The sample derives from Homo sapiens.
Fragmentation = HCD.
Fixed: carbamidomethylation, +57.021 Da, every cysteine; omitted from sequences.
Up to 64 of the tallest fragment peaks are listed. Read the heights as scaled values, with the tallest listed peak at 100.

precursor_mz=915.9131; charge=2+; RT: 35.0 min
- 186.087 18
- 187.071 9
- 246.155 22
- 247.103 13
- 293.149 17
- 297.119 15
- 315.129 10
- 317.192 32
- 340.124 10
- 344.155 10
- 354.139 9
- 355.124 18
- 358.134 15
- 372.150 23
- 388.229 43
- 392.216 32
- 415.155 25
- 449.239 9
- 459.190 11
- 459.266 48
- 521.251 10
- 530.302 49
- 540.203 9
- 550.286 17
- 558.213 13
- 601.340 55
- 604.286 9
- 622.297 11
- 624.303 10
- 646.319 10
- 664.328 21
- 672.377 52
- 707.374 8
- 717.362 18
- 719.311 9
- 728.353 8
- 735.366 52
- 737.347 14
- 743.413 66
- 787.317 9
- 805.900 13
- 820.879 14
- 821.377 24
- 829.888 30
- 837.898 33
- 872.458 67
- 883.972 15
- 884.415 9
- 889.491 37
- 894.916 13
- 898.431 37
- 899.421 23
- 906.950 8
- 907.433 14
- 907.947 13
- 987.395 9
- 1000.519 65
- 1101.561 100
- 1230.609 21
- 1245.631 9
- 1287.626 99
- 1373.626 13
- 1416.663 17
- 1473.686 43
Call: (+43.01)-EGQGEGETQEAAAAAAAAR, probability 99%
Mods: carbamylation on the N-terminus
Molecular formula: C71H115N25O32
Calculated monoisotopic mass: 1829.8140 Da
Explained intensity: 63%
Precursor neutral mass: 1829.812 Da
What each peak is:
m/z 1101.56: y12
m/z 1287.63: y14
m/z 872.46: y10
m/z 743.41: y9
m/z 1000.52: y11
m/z 601.34: y7
m/z 672.38: y8
m/z 530.30: y6
m/z 459.27: y5
m/z 388.23: y4
m/z 1473.69: y16
m/z 317.19: y3
m/z 829.89: y18²⁺
m/z 415.16: b4
m/z 821.38: y18-NH3²⁺
m/z 372.15: int. GQGE
m/z 246.16: y2
m/z 1230.61: y13
m/z 186.09: int. GQ
m/z 1416.66: y15
m/z 358.13: b3
m/z 297.12: int. QGE-H2O
m/z 737.35: y16²⁺
m/z 820.88: y18-H2O²⁺
m/z 340.12: b3-H2O
m/z 315.13: int. QGE
m/z 187.07: int. GE